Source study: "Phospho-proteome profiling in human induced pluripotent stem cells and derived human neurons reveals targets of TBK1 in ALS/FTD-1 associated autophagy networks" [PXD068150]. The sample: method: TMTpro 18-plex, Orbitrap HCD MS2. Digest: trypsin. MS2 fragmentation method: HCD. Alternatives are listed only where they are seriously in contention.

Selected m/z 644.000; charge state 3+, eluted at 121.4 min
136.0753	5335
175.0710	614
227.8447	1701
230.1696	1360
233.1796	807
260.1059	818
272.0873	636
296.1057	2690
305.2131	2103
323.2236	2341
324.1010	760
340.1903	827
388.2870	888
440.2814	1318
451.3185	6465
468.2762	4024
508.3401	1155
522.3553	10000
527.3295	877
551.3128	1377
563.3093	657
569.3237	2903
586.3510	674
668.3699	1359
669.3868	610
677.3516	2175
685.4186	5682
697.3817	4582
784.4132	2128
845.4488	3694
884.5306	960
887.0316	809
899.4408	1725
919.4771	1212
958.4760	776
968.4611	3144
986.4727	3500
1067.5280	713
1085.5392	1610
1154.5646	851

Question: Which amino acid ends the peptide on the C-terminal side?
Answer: That is lysine (K).

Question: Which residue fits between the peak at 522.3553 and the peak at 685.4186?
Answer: They sit 163.0633 apart, and that matches tyrosine (Y) (residue mass 163.0633).

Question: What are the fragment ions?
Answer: 451.3185: y1 +K(+304.21), 522.3553: y2 +A, 685.4186: y3 +Y, 845.4488: y4 +C(+57.02), 468.2762: b1 +(+304.21)-Y, 569.3237: b2 +T, 697.3817: b3 +Q, 784.4132: b4 +S, 899.4408: b5 +N(+0.98), 986.4727: b6 +S, 1085.5392: b7 +V, 551.3128: b2-H2O, 968.4611: b6-H2O, 1067.5280: b7-H2O, 440.2814: a1, 669.3868: a3, 958.4760: a6, 260.1059: int VC(+57.02), 296.1057: int C(+57.02)Y-CO, 324.1010: int C(+57.02)Y, 136.0753: imm. Y, 305.2131: intact tag

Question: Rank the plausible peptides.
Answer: (+304.21)-YTQSN(+0.98)SVC(+57.02)YAK(+304.21)
Conf.: firm, 99%
Close rivals: none

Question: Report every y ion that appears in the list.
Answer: y1, y2, y3 and y4.

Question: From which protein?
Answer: Bifunctional purine biosynthesis protein ATIC (ATIC, P31939), residues 427 to 437.

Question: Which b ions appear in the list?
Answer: b1, b2, b3, b4, b5, b6 and b7.

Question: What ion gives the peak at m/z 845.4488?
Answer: The m/z 845.4488 peak is y4, meaning the last 4 residues (CYAK), charge 1+.